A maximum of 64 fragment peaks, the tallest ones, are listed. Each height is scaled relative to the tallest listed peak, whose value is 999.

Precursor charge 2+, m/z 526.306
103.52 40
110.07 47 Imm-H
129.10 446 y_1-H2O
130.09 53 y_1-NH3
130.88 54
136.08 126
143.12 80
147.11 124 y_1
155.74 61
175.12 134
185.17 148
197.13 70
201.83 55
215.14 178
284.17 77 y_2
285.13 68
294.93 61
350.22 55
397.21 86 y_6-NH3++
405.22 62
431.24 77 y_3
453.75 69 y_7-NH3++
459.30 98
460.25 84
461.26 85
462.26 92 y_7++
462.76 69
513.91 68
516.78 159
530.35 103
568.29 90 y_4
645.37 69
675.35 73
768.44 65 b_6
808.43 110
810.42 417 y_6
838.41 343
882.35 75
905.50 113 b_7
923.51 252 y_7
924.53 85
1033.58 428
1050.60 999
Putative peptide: KLELHFHK (confidence 99%)
PTMs: none; Monoisotopic mass: 1050.5974 Da; Bond coverage: 6 of 7; Protein match: Interferon-related developmental regulator 1 (Ifrd1, P19182)

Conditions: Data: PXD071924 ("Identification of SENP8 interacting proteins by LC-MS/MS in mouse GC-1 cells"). organism=Mus musculus. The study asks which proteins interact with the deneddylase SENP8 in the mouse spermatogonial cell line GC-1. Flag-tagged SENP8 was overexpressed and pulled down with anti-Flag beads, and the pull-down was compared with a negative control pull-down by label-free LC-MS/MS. Conditions of this sample: strain: GC-1 spermatogonial cell line; material: cell lysate; genotype: Flag-SENP8 overexpression; extract: anti-Flag immunoprecipitation, in-gel digest. Proteins were digested with trypsin. The spectra were recorded on Orbitrap Fusion Lumos. Multiply charged fragments may be listed at their singly charged m/z, since the data were charge-deconvoluted.